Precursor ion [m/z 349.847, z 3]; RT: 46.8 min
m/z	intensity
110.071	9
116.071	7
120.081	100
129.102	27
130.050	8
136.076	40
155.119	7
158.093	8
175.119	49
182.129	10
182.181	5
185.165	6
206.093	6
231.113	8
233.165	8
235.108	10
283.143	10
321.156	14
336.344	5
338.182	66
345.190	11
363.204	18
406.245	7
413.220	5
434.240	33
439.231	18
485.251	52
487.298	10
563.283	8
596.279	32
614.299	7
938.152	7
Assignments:
120.081	F immonium
338.182	y2
485.251	y3
175.119	y1
136.076	Y immonium
434.240	b4
596.279	y4-H2O
363.204	b3
321.156	y2-NH3
345.190	b3-H2O
182.129	b2-H2O
235.108	internal AY
563.283	b5
158.093	y1-NH3
614.299	y4
406.245	a4
Putative peptide: KAYAEFYR - very high
Molecular formula: C50H70N12O13
Share of listed intensity explained: 76%
Bond coverage: 5 of 7
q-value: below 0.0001
Protein: Cytochrome c oxidase subunit 6C (Cox6c, Q9CPQ1)
Protein positions: 48-55
Residues the ladder does not order: K1-Y3

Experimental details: The sample originates from Mus musculus. Peptides were produced with trypsin as the protease. Recorded with HCD fragmentation (instrument: Orbitrap Exploris 480).